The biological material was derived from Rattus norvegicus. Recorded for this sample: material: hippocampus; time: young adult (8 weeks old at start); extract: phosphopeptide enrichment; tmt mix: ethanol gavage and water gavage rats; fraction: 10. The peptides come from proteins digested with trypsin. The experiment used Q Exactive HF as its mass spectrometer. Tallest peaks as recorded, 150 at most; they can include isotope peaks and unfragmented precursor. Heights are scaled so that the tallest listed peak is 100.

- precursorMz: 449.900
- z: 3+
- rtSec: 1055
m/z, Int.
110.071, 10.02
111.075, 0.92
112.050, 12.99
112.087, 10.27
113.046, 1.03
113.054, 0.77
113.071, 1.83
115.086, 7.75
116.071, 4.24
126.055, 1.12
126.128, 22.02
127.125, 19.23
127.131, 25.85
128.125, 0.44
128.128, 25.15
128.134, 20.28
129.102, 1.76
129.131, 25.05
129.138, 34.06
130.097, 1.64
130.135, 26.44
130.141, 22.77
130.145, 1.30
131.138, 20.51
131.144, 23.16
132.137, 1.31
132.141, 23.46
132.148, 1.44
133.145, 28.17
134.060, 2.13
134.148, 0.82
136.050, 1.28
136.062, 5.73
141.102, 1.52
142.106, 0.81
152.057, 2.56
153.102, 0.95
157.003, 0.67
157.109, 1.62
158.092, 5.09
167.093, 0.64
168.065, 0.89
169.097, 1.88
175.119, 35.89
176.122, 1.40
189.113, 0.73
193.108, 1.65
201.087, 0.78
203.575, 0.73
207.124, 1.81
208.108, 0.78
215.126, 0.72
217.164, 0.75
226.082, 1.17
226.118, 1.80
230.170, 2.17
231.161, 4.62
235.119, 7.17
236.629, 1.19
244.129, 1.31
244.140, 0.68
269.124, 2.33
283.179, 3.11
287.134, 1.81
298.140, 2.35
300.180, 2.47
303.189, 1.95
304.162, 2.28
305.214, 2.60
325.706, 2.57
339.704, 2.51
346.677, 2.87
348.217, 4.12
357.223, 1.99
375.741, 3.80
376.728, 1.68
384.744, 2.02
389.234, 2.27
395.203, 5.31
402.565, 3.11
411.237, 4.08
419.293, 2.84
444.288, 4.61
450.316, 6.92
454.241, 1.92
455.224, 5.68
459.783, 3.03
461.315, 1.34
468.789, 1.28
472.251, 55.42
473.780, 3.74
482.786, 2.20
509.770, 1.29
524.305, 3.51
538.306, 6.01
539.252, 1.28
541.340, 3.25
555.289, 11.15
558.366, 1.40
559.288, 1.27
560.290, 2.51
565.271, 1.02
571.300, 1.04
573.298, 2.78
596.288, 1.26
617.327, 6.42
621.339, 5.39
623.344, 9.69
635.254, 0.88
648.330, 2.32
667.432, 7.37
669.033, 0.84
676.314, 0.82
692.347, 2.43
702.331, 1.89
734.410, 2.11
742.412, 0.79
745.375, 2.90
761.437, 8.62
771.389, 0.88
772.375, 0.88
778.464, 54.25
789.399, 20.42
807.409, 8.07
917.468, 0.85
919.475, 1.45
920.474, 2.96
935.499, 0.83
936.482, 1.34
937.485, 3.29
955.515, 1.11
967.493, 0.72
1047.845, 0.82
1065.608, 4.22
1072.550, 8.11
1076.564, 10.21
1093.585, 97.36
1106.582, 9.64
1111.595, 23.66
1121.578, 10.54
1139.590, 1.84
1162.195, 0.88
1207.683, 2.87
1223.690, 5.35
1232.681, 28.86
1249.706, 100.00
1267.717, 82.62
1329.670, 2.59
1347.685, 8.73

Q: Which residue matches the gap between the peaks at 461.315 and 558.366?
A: Taking the difference yields 97.051, in agreement with proline (P), residue mass 97.053.

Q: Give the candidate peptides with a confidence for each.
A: [TMTpro]-RPHT[Phospho]PAER
Confidence: secure

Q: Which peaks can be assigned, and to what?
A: 472.251 -> y4, 778.464 -> b4-H3PO4, 175.119 -> y1, 129.138 -> reporter ion, 133.145 -> reporter ion, 130.135 -> reporter ion, 127.131 -> reporter ion, 128.128 -> reporter ion, 129.131 -> reporter ion, 132.141 -> reporter ion, 131.144 -> reporter ion, 130.141 -> reporter ion, 126.128 -> reporter ion, 131.138 -> reporter ion, 789.399 -> y7-H3PO4, 128.134 -> reporter ion, 127.125 -> reporter ion, 555.289 -> y5-H3PO4, 112.087 -> imm R-NH3, 110.071 -> imm H, 1347.685 -> parent, 667.432 -> a3, 538.306 -> b7-H3PO4++, 455.224 -> y4-NH3, 395.203 -> y7-H3PO4++, 158.092 -> y1-NH3, 231.161 -> b1++, 348.217 -> b3++, 473.780 -> b6-H3PO4++, 541.340 -> b2-NH3, 346.677 -> y6-H3PO4++, 305.214 -> cleaved tag, 339.704 -> b3-NH3++, 692.347 -> y6-H3PO4, 298.140 -> int PAE, 304.162 -> y2, 454.241 -> y4-H2O, 287.134 -> y2-NH3, 157.109 -> y1-H2O, 132.148 -> reporter ion, 176.122 -> y1 isotope, 558.366 -> b2, 461.315 -> b1, 132.137 -> reporter ion, 130.145 -> reporter ion, 236.629 -> y4++, 111.075 -> imm H isotope, 635.254 -> y5-H2O, 134.148 -> reporter ion, 128.125 -> reporter ion

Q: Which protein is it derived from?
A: Pleckstrin homology domain containing A7 (Plekha7, A0A8I6A1V7), residues 535 to 542.

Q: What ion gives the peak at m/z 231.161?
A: Ion: b1++. m/z: 231.161. Corresponds to the first residue (R), charge 2+.